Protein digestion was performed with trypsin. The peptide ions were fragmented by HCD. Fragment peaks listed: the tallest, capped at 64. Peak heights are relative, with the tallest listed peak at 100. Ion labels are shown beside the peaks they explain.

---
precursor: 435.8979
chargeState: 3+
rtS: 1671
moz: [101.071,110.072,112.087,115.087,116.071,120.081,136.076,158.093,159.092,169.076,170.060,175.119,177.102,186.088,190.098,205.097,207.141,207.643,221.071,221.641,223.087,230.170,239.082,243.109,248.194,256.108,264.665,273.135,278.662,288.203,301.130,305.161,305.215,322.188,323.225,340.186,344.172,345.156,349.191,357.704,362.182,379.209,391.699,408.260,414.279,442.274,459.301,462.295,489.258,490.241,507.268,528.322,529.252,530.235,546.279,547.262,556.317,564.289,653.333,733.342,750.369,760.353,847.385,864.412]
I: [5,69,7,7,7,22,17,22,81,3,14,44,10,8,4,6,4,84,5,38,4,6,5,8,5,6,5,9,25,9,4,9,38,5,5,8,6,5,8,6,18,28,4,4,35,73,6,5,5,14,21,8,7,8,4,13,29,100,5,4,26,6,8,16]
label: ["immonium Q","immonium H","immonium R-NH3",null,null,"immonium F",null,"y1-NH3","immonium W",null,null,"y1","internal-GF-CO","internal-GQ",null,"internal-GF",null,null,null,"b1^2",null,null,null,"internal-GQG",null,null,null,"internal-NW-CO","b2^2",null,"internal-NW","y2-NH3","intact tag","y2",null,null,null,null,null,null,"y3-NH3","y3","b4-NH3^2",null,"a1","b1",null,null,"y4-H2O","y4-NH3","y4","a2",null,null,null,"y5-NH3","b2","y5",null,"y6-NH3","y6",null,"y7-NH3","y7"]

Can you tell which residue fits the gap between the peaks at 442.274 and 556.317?
Gap of 114.043 observed, consistent with residue mass 114.043 for asparagine (N).

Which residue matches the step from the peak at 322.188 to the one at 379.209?
Observed difference: 57.021. Matching residue: glycine (G). Residue mass: 57.021.

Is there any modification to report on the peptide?
Yes: a TMTpro tag on the N-terminus.

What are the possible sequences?
(tmtpro)-HNWGQGFR
Confidence: very high, 99%